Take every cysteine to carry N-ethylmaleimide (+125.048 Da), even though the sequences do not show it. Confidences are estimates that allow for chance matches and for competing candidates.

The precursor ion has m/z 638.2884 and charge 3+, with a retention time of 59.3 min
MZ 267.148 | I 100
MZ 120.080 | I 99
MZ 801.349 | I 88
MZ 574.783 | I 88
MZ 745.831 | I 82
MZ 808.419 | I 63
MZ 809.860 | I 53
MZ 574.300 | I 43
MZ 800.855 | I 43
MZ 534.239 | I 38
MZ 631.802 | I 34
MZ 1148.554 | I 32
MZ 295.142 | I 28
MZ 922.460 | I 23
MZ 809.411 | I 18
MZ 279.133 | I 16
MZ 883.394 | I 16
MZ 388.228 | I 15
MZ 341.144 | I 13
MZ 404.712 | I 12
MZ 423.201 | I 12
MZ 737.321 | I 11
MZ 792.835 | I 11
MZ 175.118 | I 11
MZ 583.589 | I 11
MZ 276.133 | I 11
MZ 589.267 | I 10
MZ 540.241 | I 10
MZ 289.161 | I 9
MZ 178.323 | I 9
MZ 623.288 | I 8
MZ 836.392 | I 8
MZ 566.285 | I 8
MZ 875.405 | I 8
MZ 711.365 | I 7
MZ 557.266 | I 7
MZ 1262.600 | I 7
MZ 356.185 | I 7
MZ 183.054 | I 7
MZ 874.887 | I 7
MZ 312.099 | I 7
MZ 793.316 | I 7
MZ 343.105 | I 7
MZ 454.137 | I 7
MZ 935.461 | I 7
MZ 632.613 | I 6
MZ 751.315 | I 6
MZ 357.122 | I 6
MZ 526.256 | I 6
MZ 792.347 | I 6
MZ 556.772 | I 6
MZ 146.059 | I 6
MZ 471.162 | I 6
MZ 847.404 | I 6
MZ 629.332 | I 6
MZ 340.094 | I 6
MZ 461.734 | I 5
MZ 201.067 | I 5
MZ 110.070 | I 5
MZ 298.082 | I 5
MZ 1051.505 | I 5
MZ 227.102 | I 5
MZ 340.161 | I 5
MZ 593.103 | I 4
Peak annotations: {"y1+": 175.12, "y2+": 289.16, "y3+": 388.23, "y5+": 711.37, "y5++": 356.19, "y6+": 808.42, "y6++": 404.71, "y7+": 922.46, "y7++": 461.73, "y8+": 1051.51, "y8++": 526.26, "y9+": 1148.55, "y9++": 574.78, "y10+": 1262.60, "y10++": 631.80, "y11++": 745.83, "y12++": 809.86, "y12+++": 540.24, "y13++": 883.39, "y13+++": 589.27, "b2+": 295.14, "b3+": 423.20, "y10-NH3++": 623.29, "y11-NH3++": 737.32, "y12-NH3++": 801.35, "y13-NH3++": 874.89, "a2+": 267.15, "precursor-NH3+++": 632.61, "internal PQ[Deamidated]": 227.10, "internal FQ": 276.13, "internal NPQ[Deamidated]": 341.14, "internal CN": 343.11, "internal QC": 357.12, "internal QCN": 471.16, "imm. H": 110.07, "imm. F": 120.08}
Best candidate: FFQCNPQ[Deamidated]NPHWVNR
Reliability: 99%
Modifications: deamidation on Q7
Elemental formula: C87H117N25O23S
Calculated mass: 1911.8475 Da
Mass error: -2.1 ppm
Intensity explained: 74%
Cleavages seen: 12 of 13
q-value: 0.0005
Precursor neutral mass: 1911.843 Da
Order not fixed by the main ion series: H10-W11

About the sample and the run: The study's record names Yarrowia lipolytica and Rhodotorula toruloides. The sample: strain: IFO0880; material: cells; method: label-free data-dependent acquisition, Orbitrap Fusion Lumos. The protease used was trypsin. Dissociation method: HCD.